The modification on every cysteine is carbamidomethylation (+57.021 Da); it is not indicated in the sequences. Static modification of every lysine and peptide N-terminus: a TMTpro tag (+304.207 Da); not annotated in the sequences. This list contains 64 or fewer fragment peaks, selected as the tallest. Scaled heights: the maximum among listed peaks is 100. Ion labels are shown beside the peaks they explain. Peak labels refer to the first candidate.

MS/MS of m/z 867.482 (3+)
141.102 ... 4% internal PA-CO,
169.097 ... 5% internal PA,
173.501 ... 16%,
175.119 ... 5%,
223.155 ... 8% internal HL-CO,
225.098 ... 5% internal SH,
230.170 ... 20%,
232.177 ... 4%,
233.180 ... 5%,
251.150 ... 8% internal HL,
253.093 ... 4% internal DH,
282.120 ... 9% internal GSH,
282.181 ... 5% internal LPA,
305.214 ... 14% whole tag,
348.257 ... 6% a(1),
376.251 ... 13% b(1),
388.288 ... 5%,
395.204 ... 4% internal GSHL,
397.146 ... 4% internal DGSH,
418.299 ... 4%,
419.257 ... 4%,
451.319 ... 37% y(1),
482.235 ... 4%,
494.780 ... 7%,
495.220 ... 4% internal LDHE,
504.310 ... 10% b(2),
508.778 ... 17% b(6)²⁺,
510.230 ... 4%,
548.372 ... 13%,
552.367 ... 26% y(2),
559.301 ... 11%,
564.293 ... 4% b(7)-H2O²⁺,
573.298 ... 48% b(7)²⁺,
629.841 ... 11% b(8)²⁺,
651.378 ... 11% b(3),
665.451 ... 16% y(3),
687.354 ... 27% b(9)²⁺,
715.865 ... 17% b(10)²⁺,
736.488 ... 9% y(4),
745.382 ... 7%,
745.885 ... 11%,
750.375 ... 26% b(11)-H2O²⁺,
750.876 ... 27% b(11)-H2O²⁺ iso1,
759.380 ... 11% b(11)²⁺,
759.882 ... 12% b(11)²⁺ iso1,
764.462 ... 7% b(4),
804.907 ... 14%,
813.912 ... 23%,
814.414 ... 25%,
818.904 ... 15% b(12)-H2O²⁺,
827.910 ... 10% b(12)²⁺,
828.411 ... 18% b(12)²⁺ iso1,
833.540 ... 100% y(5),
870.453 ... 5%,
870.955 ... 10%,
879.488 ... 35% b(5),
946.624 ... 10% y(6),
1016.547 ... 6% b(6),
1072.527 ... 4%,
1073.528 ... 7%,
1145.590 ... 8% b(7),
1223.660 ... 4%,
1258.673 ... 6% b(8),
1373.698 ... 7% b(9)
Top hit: AQFLDHEIDGSHLPALTK
ID confidence: 0.99
Modifications: only the fixed ones | Theoretical neutral mass: 2599.4255 Da | Explained intensity: 75% | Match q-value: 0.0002 | Neutral mass: 2599.424 Da | Order taken from the database: none

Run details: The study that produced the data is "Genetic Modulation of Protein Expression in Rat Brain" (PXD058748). Material from Rattus norvegicus was analysed. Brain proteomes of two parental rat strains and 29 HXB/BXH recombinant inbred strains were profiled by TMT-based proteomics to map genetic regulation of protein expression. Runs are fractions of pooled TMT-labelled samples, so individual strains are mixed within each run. Experimental condition: material: whole brain. Proteolysis was carried out with trypsin. Spectra were recorded on Orbitrap Fusion using HCD fragmentation.